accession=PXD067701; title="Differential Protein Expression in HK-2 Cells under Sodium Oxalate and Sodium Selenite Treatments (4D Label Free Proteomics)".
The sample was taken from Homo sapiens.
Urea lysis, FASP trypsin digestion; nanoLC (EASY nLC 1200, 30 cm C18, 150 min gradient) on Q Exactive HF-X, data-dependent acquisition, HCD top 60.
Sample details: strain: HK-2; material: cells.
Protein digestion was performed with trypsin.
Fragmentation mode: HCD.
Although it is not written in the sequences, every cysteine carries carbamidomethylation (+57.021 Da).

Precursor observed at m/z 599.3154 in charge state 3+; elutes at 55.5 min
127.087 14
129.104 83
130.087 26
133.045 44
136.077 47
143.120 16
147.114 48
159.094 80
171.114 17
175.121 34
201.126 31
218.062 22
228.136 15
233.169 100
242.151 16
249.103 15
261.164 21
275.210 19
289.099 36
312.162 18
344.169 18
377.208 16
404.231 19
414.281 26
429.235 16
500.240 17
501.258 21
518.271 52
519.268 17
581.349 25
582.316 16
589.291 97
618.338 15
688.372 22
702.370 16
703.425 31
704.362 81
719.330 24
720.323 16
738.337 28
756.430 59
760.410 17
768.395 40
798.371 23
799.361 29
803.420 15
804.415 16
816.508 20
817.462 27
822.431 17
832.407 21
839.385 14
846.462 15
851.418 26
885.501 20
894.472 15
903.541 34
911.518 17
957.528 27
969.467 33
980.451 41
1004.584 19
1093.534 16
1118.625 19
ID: LFCGAENTSLWELKK - very high
Modifications: only the fixed ones | Formula: C81H126N20O24S | Precursor mass error: +15.0 ppm | Cleavages seen: 9 of 14 | Protein: CCAAT/enhancer-binding protein zeta (CEBPZ, Q03701) | Peptide ends: one end was not made by the enzyme
Peak identities: 147.114 y_1, 275.210 y_2, 703.425 y_5, 816.508 y_6, 903.541 y_7, 1004.584 y_8, 1118.625 y_9, 688.372 y_12²⁺, 768.395 y_13²⁺, 261.164 b_2, 129.104 y_1-H2O, 130.087 y_1-NH3, 233.169 a_2, 289.099 int(CGA), 133.045 Imm-C(cam), 159.094 Imm-W